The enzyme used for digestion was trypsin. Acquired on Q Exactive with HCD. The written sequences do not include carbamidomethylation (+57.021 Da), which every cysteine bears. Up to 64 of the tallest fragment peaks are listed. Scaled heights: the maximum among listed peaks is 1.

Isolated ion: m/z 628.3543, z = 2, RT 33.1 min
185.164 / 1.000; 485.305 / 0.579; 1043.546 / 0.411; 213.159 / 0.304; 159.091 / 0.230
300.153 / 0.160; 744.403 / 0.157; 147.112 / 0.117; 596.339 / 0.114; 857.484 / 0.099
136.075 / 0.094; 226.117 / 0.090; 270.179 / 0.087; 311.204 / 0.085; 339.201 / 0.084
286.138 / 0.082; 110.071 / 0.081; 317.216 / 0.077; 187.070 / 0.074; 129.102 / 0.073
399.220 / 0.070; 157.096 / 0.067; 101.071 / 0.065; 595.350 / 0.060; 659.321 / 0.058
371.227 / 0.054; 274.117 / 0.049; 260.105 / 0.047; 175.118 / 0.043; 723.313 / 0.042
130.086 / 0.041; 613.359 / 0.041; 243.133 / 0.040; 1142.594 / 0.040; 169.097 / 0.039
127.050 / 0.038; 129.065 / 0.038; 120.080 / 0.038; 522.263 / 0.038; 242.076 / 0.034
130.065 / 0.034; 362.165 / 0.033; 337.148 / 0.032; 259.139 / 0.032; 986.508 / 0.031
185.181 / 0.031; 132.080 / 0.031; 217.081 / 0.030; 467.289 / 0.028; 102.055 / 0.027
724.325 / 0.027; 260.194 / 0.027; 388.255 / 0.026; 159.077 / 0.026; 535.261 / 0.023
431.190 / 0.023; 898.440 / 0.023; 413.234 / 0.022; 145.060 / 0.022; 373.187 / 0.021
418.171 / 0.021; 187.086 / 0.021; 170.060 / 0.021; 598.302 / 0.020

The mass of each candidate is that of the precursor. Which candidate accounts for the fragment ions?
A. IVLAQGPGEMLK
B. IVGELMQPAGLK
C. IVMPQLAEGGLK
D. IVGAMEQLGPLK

IVGELMQPAGLK, option B.

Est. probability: 0.99
Ions assigned:
- immonium Q, 101.071
- immonium E, 102.055
- int(AG), 129.065
- y1-H2O, 129.102
- y1-NH3, 130.086
- y1, 147.112
- int(VG), 157.096
- int(PA), 169.097
- a2, 185.164
- int(GE), 187.070
- b2, 213.159
- int(QP), 226.117
- int(EL), 243.133
- int(MQ), 260.105
- y2, 260.194
- b3, 270.179
- int(VGE), 286.138
- int(GEL), 300.153
- y3, 317.216
- int(PAGL), 339.201
- y4-NH3, 371.227
- int(LMQ), 373.187
- y4, 388.255
- b4, 399.220
- int(GELM), 431.190
- y5, 485.305
- y6-NH3, 596.339
- y6, 613.359
- y7, 744.403
- y8, 857.484
- y10, 1043.546